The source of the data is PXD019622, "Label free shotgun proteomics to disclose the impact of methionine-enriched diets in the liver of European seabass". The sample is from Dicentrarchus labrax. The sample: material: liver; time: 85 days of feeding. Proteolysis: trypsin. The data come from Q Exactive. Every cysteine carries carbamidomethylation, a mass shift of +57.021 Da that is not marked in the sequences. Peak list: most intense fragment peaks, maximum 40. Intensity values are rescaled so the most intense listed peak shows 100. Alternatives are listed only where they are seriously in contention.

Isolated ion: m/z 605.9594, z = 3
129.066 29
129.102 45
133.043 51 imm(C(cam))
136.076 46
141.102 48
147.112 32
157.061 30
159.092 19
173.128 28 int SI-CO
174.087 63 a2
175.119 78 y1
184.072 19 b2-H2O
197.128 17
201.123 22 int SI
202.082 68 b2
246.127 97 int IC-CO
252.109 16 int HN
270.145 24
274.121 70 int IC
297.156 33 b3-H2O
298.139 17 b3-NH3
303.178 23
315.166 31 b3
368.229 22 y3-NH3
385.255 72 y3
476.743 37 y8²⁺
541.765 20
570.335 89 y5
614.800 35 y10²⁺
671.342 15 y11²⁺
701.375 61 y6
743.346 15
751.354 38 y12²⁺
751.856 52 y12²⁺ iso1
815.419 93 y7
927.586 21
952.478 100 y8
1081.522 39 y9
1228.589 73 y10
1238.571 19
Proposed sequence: NSICIFEHNMGQPLR, very strong
Modified residues: only the fixed ones | Chemical formula: C77H122N24O23S2 | Monoisotopic mass: 1814.8556 Da | Precursor error: +0.4 ppm | Backbone bonds with an ion: 11 of 14 | Stretches of unproven order: N1-S2, G11-Q12, P13-L14